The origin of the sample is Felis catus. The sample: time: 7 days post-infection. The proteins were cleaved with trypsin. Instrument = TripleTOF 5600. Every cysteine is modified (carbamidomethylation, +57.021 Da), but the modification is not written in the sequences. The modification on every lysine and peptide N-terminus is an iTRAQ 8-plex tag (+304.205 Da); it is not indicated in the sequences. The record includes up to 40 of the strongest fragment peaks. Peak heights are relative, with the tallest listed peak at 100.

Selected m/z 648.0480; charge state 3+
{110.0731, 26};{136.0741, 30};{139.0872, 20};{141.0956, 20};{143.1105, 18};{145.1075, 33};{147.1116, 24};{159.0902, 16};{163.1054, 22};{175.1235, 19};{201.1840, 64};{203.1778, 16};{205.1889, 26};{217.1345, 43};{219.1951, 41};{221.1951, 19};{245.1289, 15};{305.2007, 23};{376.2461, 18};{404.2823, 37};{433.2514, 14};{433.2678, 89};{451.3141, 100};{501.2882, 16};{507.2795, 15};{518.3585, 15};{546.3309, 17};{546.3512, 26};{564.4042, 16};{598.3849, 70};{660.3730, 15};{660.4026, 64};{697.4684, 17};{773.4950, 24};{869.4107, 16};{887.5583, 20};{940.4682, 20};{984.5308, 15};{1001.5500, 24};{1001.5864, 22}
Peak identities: y1 451.3141, y2 598.3849, y3 697.4684, b1 433.2678, b2 546.3512, b3 660.4026, b4 773.4950, b6 1001.5500, b6-NH3 984.5308, a2 518.3585
Putative peptide: QININNPFVFK 99%
Modifications: only the fixed ones
Molecular formula: C77[13C]14H144N22[15N]2O22
Theoretical neutral mass: 1941.1297 Da
Explained intensity: 39%
Bond coverage: 8 of 10
Protein: Cleavage and polyadenylation specific factor 3 (CPSF3, A0ABI7VQP1)
Species: Felis catus
Precursor neutral mass: 1941.122 Da
Order not shown by the fragments: P7-F8